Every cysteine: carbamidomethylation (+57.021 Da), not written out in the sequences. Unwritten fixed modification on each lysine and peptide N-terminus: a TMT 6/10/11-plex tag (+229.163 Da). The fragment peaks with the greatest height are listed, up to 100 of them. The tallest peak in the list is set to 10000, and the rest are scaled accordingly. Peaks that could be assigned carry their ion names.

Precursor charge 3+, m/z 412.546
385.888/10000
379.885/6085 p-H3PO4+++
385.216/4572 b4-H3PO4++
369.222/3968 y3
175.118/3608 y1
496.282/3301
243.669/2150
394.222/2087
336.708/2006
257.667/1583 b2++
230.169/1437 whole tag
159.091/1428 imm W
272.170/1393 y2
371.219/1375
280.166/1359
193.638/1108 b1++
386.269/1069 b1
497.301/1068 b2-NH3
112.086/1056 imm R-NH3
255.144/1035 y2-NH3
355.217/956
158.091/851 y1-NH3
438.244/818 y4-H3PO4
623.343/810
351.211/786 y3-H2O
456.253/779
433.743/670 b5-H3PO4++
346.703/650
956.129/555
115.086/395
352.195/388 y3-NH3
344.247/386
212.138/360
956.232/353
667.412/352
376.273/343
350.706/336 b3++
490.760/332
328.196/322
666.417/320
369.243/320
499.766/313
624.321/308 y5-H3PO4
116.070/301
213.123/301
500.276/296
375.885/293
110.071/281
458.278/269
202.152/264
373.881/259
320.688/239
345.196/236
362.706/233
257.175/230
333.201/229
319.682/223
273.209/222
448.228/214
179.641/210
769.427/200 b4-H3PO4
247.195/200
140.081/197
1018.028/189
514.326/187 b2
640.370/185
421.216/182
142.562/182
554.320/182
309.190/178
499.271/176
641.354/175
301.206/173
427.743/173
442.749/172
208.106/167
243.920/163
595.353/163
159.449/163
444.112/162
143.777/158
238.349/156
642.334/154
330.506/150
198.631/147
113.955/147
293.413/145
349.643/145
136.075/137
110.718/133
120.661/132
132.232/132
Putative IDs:
  RQWS(+79.97)PPR, 99%
PTMs: phosphorylation on S4

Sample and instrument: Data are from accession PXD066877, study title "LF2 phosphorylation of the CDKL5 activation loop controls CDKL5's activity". Organism: Chlamydomonas reinhardtii. Experimental condition: method: TMT 6-plex, Q Exactive Plus. Peptides were produced with trypsin as the protease. Peptide fragmentation: HCD.